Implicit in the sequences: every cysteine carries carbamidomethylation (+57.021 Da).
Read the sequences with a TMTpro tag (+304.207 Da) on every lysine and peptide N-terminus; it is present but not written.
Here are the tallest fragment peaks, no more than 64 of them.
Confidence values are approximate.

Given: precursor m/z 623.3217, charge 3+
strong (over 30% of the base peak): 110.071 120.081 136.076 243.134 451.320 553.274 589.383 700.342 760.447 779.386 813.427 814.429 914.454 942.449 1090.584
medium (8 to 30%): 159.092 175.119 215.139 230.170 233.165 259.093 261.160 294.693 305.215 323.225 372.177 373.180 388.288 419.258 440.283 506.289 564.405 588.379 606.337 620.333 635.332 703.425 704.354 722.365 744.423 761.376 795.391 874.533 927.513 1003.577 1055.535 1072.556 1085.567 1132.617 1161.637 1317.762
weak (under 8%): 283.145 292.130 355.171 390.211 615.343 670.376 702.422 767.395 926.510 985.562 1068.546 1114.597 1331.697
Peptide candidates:
- NSESGYILFYQSR: firm, 99%
Modified residues: only the fixed ones; Theoretical neutral mass: 1866.9437 Da; Share of listed intensity explained: 50%; Bond coverage: 11 of 12; Precursor neutral mass: 1866.943 Da; Stretches of unproven order: Q11-S12
Matched peaks:
175.119: y1
390.211: y3
553.274: y4
700.342: y5
813.427: y6
926.510: y7
419.258: b1
506.289: b2
635.332: b3
722.365: b4
779.386: b5
942.449: b6
1055.535: b7
373.180: y3-NH3
1072.556: y8-NH3
704.354: b4-H2O
761.376: b5-H2O
914.454: a6
233.165: internal-LF-CO
261.160: internal-LF
292.130: internal-YQ
120.081: imm(F)
136.076: imm(Y)
305.215: cleaved tag

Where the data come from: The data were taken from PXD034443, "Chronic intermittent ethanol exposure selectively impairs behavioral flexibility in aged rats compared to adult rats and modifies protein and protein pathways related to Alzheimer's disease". organism=Rattus norvegicus. The sample: material: hippocampus; time: young adult (8 weeks old at start); tmt mix: ethanol gavage and water gavage rats; fraction: 5. Digestion enzyme: trypsin. The instrument used was Q Exactive HF.